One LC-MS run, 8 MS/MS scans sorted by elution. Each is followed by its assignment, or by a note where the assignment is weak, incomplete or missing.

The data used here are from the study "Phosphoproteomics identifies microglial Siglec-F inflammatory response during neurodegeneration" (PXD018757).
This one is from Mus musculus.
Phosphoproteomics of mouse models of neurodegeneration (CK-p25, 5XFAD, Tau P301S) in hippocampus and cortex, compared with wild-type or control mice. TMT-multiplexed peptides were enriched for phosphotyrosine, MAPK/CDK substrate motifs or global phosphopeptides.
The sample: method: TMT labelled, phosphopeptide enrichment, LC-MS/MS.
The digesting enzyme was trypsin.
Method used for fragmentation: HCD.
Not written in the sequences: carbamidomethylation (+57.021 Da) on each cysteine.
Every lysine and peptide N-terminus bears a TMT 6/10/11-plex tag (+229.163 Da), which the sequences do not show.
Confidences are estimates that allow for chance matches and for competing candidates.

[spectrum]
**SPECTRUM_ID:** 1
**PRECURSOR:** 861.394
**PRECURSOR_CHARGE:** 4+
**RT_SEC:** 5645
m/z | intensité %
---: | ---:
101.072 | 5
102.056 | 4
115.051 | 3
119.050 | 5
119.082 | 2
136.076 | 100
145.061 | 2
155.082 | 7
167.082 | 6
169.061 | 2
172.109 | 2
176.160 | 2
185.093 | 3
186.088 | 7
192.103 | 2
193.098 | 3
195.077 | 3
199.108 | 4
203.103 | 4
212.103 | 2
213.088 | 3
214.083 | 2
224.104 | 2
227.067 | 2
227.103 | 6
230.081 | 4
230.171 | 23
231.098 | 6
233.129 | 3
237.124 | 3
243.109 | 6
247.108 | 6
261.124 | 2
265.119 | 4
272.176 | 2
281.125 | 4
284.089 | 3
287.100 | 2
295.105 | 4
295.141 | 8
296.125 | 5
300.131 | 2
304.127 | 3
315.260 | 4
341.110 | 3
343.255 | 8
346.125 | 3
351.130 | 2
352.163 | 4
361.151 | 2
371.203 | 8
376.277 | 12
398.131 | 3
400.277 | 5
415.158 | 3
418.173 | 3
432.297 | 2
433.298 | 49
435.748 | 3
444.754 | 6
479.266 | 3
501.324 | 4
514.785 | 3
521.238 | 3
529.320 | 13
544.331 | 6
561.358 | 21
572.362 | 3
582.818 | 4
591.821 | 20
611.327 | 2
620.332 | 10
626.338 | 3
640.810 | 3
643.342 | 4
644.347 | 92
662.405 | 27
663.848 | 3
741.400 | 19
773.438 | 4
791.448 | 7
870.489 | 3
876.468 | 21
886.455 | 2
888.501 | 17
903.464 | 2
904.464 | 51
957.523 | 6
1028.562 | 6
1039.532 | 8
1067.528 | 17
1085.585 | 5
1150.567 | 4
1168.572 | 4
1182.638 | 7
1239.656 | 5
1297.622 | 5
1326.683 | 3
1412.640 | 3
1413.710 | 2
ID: LGEDPYYTEN(+0.98)GGGQGYSSGPGAS(+79.97)PETQGK - more likely than not / LGEDPYYTENGGGQGYSSGPGAS(+79.97)PETQGK via the M+1 peak - less likely
The extra dalton could be deamidation or an isotope peak.
Annotated peaks (first sequence): 136.076 immonium Y, 644.347 b4, 904.464 b6, 433.298 y2, 662.405 y4, 230.171 whole tag, 876.468 a6, 561.358 y3, 591.821 y10-H3PO4++, 741.400 b5, 888.501 y6, 1067.528 b7, 529.320 b3, 376.277 y1, 620.332 y11-H3PO4++, 1039.532 a7, 343.255 b1, 186.088 internal GQ, 1182.638 y10-H3PO4, 791.448 y5, 155.082 internal GP, 957.523 y7-H3PO4, 1028.562 y8-H3PO4, 544.331 y3-NH3, 247.108 internal YT-H2O, 243.109 internal GGQ, 227.103 internal PE, 444.754 y6++, 231.098 internal TE, 1239.656 y11-H3PO4, 1085.585 y9-H3PO4, 400.277 b2, 1297.622 b9, 101.072 immonium Q, 199.108 internal PE-CO, 501.324 a3, 203.103 internal TE-CO, 1168.572 b8, 265.119 internal YT, 102.056 immonium E, 315.260 a1, 1150.567 b8-H2O, 773.438 y5-H2O, 346.125 internal TEN(+0.98), 626.338 b4-H2O, 435.748 y6-H2O++, 233.129 internal PY-CO, 479.266 y7-H3PO4++, 640.810 y10++, 185.093 internal DP-CO, 115.051 internal GG, 237.124 internal YT-CO, 1326.683 y12-H3PO4, 213.088 internal DP, 663.848 y12-H3PO4++, 514.785 y8-H3PO4++, 870.489 y6-H2O, 1412.640 b10, 145.061 internal SG, 1413.710 y13-H3PO4, 212.103 internal GPG, 261.124 internal PY, 287.100 internal N(+0.98)GGG, 300.131 internal GGGQ, 886.455 b6-H2O

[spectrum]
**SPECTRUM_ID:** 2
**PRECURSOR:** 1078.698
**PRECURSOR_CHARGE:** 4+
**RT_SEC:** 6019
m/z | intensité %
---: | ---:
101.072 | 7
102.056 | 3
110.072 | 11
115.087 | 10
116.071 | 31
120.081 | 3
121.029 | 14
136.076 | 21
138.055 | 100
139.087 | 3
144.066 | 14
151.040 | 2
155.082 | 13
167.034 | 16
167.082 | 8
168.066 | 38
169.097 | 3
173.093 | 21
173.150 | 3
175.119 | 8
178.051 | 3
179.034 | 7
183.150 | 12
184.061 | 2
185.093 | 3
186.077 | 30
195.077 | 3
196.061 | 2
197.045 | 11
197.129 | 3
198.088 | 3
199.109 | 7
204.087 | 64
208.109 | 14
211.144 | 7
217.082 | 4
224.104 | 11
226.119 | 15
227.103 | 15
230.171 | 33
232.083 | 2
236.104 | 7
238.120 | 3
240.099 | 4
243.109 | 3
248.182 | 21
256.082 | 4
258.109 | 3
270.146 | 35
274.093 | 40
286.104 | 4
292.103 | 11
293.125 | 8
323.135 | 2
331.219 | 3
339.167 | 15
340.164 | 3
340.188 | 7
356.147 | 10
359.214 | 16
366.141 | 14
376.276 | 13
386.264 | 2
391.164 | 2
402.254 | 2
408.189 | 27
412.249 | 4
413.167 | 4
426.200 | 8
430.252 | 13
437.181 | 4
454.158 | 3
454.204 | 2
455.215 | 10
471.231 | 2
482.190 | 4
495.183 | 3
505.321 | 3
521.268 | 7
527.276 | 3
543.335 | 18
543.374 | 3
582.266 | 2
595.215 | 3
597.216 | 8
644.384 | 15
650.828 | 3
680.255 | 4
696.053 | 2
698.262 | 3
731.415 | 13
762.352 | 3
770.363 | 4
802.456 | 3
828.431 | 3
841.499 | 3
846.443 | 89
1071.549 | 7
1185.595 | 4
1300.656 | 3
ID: EALTSDPQNNQEQGSYPEEGSDT(+79.97)PLEDSATDTASS(+79.97)PGP via the M+1 peak - less likely / EALTSDPQNNQEQGS(+79.97)YPEEGSDTPLEDSATDTASS(+79.97)PGP via the M+1 peak - less likely / EALTSDPQNNQEQGSYPEEGSDTPLEDS(+79.97)ATDTASS(+79.97)PGP via the M+1 peak - less likely / EALTSDPQNNQEQGSYPEEGS(+79.97)DTPLEDSATDTASS(+79.97)PGP via the M+1 peak - less likely
Too few site-determining ions to place the modification firmly.
Annotated peaks (first sequence): 846.443 b6, 270.146 y3, 230.171 whole tag, 116.071 y1, 173.093 y2, 136.076 immonium Y, 543.335 b3, 359.214 b1, 339.167 y4-H3PO4, 644.384 b4, 430.252 b2, 155.082 y2-H2O, 731.415 b5, 356.147 internal PEE, 455.215 internal PLED, 426.200 y5-H3PO4, 340.188 internal PLE, 101.072 immonium Q, 1071.549 b8, 413.167 internal PEEG, 1185.595 b9, 331.219 a1, 340.164 internal PQN, 828.431 b6-H2O, 595.215 y6, 102.056 immonium E, 402.254 a2, 454.204 internal PQNN, 582.266 internal PQNNQ

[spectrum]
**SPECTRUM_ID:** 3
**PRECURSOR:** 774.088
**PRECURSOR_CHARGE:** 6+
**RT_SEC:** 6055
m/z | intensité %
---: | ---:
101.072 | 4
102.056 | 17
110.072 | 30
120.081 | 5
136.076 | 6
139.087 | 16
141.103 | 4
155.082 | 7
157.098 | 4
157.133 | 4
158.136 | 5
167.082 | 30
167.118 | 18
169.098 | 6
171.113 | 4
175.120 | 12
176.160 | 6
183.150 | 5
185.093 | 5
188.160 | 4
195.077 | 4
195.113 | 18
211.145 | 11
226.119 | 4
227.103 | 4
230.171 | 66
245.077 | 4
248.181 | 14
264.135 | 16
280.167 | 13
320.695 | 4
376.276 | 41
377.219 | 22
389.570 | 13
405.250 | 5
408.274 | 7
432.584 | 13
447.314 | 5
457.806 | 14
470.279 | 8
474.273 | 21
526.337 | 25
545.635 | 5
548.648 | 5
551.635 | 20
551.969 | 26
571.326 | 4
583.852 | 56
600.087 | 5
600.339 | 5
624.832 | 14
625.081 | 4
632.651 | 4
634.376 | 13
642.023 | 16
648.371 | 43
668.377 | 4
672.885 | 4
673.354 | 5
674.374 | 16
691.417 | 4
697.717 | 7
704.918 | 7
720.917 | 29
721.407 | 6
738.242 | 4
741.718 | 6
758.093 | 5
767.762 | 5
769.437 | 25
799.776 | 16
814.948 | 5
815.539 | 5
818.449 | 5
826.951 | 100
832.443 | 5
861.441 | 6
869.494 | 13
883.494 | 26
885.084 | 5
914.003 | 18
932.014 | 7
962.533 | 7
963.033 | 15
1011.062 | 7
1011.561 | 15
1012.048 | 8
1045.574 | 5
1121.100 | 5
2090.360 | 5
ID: VKEVHDELEDLPSPPPPLS(+79.97)PPPTTSPHKQTEDK via the M+1 peak - highly likely / VKEVHDELEDLPS(+79.97)PPPPLSPPPTTSPHKQTEDK via the M+1 peak - less likely
Too few site-determining ions to place the modification firmly.
Annotated peaks (first sequence): 826.951 b10++, 230.171 whole tag, 583.852 b6++, 648.371 b7++, 376.276 y1, 167.082 internal PS-H2O, 110.072 immonium H, 720.917 y8++, 551.969 b10+++ 13C, 883.494 b11++, 769.437 b9++, 526.337 b5++, 474.273 y2-NH3, 551.635 b10+++, 195.113 internal PP, 914.003 y12++, 167.118 internal PP-CO, 102.056 immonium E, 642.023 y13+++, 674.374 y14+++, 1011.561 y14++ 13C, 963.033 y13++ 13C, 457.806 b4++, 389.570 b6+++, 432.584 b7+++, 211.145 internal LP, 470.279 b8+++, 962.533 y13++, 704.918 b8++, 408.274 b3++, 932.014 b12++, 1011.062 y14++, 832.443 y18+++, 814.948 y10++, 185.093 internal PS, 815.539 b3, 405.250 internal PPPL, 1045.574 y15-H3PO4++, 183.150 internal LP-CO, 245.077 internal DE, 101.072 immonium Q, 157.098 internal PS-CO

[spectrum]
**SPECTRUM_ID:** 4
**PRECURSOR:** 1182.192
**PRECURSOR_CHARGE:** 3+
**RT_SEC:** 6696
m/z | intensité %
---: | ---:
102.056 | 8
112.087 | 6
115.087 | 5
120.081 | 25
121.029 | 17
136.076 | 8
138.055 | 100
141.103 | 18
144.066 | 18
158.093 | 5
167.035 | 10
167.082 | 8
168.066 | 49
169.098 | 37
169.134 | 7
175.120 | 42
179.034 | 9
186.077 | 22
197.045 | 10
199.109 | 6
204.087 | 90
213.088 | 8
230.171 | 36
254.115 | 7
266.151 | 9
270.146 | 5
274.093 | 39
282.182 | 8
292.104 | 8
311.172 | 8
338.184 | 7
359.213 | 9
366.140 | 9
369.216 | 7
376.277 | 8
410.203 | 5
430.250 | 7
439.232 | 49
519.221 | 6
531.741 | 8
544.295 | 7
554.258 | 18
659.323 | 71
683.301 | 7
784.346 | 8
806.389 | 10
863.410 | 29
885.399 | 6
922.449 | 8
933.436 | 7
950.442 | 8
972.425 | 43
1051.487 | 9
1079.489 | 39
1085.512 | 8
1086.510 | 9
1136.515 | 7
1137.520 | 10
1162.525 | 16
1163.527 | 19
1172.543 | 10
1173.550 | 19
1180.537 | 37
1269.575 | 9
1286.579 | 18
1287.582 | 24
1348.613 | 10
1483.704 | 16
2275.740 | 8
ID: EAGGDFGSETPALSSSGDS(+79.97)PVNSLSTTEDTYR via the M+1 peak - about even / EAGGDFGSETPALS(+79.97)SSGDSPVNSLSTTEDTYR via the M+1 peak - less likely / EAGGDFGSETPALSS(+79.97)SGDSPVNSLSTTEDTYR via the M+1 peak - less likely / EAGGDFGSETPALSSS(+79.97)GDSPVNSLSTTEDTYR via the M+1 peak - less likely
Too few site-determining ions to place the modification firmly.
Annotated peaks (first sequence): 659.323 b5, 439.232 y3, 972.425 y8, 175.120 y1, 1079.489 b9, 1180.537 b10, 169.098 internal PA, 230.171 whole tag, 863.410 b7, 120.081 immonium F, 1287.582 y11 13C, 1163.527 b10-H2O 13C, 1173.550 y10 13C, 141.103 internal PA-CO, 1286.579 y11, 554.258 y4, 1162.525 b10-H2O, 1172.543 y10, 806.389 b6, 1348.613 b12, 1086.510 y9 13C, 1269.575 y11-NH3, 359.213 b1, 1051.487 a9, 784.346 y6, 311.172 internal PVN, 136.076 immonium Y, 282.182 internal PAL, 1085.512 y9, 922.449 a8, 102.056 immonium E, 950.442 b8, 338.184 y2, 369.216 internal PALS, 430.250 b2, 683.301 y5, 544.295 b4, 885.399 y7, 199.109 internal TP, 112.087 immonium R-NH3, 270.146 internal TPA, 158.093 y1-NH3

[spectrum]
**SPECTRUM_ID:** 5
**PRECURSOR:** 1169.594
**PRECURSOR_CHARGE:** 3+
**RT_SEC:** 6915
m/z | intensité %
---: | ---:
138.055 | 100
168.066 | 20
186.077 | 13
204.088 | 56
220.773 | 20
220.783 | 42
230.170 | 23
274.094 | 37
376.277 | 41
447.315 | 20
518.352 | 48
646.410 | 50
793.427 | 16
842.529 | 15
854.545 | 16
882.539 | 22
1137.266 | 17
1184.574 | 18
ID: ARPSQLPEQSSSAQQNGSVSDIS(+79.97)PVQAAK via the M+1 peak - less likely / ARPSQLPEQS(+79.97)SSAQQN(+0.98)GSVSDISPVQAAK - less likely / ARPSQLPEQSSSAQQNGSVS(+79.97)DISPVQAAK via the M+1 peak - less likely / ARPSQLPEQSSSAQQNGS(+79.97)VSDISPVQAAK via the M+1 peak - less likely
Annotated peaks (first sequence): 646.410 y4, 518.352 y3, 376.277 y1, 230.170 whole tag, 882.539 b6, 447.315 y2, 854.545 a6, 842.529 y6

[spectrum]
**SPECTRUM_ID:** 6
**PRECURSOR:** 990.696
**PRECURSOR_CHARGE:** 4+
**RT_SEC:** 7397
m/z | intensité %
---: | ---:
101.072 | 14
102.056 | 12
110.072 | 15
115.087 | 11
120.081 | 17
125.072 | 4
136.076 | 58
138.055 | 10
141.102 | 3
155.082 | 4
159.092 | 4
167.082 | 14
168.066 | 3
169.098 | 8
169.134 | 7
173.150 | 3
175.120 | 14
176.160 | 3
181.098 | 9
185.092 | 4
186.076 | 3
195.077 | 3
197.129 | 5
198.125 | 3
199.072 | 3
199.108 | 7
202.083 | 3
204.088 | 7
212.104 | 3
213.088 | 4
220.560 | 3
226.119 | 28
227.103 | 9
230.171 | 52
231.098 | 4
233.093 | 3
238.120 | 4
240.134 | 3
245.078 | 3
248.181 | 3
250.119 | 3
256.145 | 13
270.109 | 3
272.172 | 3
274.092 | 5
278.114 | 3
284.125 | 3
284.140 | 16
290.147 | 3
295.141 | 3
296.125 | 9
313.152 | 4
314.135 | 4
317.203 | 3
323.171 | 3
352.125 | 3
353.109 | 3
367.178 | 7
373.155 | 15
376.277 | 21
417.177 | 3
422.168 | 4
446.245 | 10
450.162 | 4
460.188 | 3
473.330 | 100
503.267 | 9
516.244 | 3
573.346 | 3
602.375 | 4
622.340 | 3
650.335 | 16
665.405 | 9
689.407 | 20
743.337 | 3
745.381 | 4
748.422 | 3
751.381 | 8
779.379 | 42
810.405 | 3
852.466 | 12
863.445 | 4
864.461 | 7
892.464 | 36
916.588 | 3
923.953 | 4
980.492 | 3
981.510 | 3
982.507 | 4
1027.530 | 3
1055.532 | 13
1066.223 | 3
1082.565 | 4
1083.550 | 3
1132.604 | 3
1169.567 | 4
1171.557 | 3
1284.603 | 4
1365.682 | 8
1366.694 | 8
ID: SEGFELYNN(+0.98)S(+79.97)AQNGSPESPQM(+15.99)PWTEYSEPK via the M+1 peak - less likely / SEGFELYNNSAQNGSPES(+79.97)PQM(+15.99)PWTEYSEPK via the M+2 peak - less likely / SEGFELYNNSAQNGS(+79.97)PESPQM(+15.99)PWTEYSEPK via the M+2 peak - less likely / SEGFELYNNS(+79.97)AQN(+0.98)GSPESPQM(+15.99)PWTEYSEPK via the M+1 peak - less likely
Annotated peaks (first sequence): 473.330 y2, 136.076 immonium Y, 230.171 whole tag, 779.379 b5, 892.464 b6, 226.119 internal PQ, 376.277 y1, 689.407 y4, 120.081 immonium F, 284.140 internal PW, 650.335 b4, 373.155 internal PQM(+15.99), 101.072 immonium Q, 167.082 internal SP-H2O, 1055.532 b7, 256.145 internal PW-CO, 852.466 y5, 102.056 immonium E, 446.245 b2, 227.103 internal PE, 296.125 internal SPE-H2O, 503.267 b3, 751.381 a5, 1366.694 y9 13C, 1365.682 y9, 199.108 internal PE-CO, 1284.603 b9, 231.098 internal TE, 213.088 internal TE-H2O, 1082.565 y7, 185.092 internal SP, 602.375 y3, 159.092 immonium W, 982.507 y6 13C, 313.152 internal SPQ, 1169.567 b8, 314.135 internal SPE, 250.119 internal YN-CO, 295.141 internal SPQ-H2O, 622.340 a4, 317.203 b1, 278.114 internal YN, 981.510 y6, 460.188 internal SPQM(+15.99), 198.125 internal PQ-CO, 1027.530 a7, 417.177 internal WTE

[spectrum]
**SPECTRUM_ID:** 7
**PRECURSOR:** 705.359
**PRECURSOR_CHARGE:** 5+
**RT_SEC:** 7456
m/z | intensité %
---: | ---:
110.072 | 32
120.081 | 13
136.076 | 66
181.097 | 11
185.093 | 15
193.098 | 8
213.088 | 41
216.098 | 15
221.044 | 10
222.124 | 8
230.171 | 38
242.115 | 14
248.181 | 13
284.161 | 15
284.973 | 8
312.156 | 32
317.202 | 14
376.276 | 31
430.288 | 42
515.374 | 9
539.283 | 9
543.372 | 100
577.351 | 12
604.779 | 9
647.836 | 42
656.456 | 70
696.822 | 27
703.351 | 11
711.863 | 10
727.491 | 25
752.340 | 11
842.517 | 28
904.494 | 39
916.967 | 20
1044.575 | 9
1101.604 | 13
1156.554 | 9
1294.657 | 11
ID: SLLLADSN(+0.98)GYTNLPDVVQPSHS(+79.97)PTENSK - highly likely
Annotated peaks: 543.372 b3, 656.456 b4, 136.076 immonium Y, 647.836 y10-H3PO4++, 430.288 b2, 213.088 internal PD, 904.494 y6, 230.171 whole tag, 312.156 internal PDV, 110.072 immonium H, 376.276 y1, 842.517 b6, 696.822 y10++, 727.491 b5, 916.967 y15-H3PO4++, 216.098 internal TN, 185.093 internal PS, 317.202 b1, 1101.604 b9, 577.351 y3, 1294.657 y10-H3PO4, 752.340 y11-NH3++, 711.863 y11-H3PO4++, 604.779 y8++, 539.283 internal PDVVQ, 1044.575 b8, 515.374 a3

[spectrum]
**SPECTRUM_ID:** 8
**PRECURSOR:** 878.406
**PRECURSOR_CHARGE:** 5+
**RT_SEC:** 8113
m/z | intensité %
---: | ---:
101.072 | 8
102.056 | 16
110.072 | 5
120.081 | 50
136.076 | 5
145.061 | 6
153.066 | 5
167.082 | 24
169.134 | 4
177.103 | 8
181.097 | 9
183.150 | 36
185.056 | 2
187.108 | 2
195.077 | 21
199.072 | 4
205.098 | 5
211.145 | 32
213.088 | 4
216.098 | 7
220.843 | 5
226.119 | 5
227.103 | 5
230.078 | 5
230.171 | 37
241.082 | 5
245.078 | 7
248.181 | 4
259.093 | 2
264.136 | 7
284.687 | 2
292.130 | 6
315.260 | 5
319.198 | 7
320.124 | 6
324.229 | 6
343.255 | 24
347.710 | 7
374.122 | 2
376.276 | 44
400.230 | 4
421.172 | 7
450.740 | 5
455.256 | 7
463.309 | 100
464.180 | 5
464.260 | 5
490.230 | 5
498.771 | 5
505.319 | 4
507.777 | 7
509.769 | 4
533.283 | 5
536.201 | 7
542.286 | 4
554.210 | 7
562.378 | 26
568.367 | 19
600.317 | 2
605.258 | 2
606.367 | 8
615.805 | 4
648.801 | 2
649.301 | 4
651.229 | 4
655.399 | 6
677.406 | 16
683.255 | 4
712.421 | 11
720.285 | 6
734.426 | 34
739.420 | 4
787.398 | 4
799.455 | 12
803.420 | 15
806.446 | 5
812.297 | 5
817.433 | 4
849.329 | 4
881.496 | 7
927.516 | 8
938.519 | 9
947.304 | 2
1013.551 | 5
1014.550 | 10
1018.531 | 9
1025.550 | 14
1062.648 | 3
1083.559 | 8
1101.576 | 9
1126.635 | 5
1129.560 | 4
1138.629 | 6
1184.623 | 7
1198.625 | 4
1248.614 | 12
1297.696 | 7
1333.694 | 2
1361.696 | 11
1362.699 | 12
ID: LPQSGSQSSM(+15.99)IPS(+79.97)PPEDDEEEDNDEPLLSGFGDVSK via the M+1 peak - highly likely / LPQSGSQSSM(+15.99)IPS(+79.97)PPEDDEEEDN(+0.98)DEPLLSGFGDVSK - less likely
The extra dalton could be deamidation or an isotope peak.
Annotated peaks (first sequence): 463.309 y2, 120.081 immonium F, 376.276 y1, 230.171 whole tag, 183.150 internal IP-CO, 734.426 y5, 211.145 internal IP, 562.378 y3, 343.255 b1, 568.367 b3, 677.406 y4, 102.056 immonium E, 1025.550 y8, 799.455 b6, 1362.699 b11 13C, 1248.614 b10, 1361.696 b11, 712.421 b5, 1014.550 b8, 1101.576 b9, 938.519 y7, 101.072 immonium Q, 927.516 b7, 177.103 internal GF-CO, 1083.559 b9-H2O, 245.078 internal ED, 881.496 y6, 1297.696 b11-CH4SO, 216.098 internal QS, 554.210 internal PPEDD, 292.130 internal SGF, 320.124 internal FGD, 324.229 internal PLL, 655.399 b4, 1138.629 y9, 145.061 internal SG, 205.098 internal GF, 227.103 internal PE, 230.078 internal DN, 241.082 internal EE-H2O, 315.260 a1, 226.119 internal PQ, 683.255 internal PPEDDE, 187.108 internal VS, 374.122 internal DEE, 1333.694 a11, 259.093 internal EE